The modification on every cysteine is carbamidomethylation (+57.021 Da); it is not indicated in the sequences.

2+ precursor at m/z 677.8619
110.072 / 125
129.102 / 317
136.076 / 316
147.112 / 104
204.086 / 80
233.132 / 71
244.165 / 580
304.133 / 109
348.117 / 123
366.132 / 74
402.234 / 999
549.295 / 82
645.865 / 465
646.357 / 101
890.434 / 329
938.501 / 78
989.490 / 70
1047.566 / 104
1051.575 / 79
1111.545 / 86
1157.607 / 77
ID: GVM(ox)LNKDVTHPK
Estimated confidence: very likely, 90%
Modified residues: oxidation on M3
Molecular formula: C58H99N17O18S
Intensity explained: 34%
Backbone bonds with an ion: 4 of 11
Taxon: Nasonia vitripennis
Stretches of unproven order: G1-M3, N5-H10
Fragment annotation:
147.11 y1
244.17 y2
938.50 y8
1051.58 y9
304.13 b3
1111.55 b10
129.10 a2
110.07 H immonium

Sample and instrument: Sample from Nasonia vitripennis. Cleavage enzyme: trypsin. Recorded on Q Exactive HF.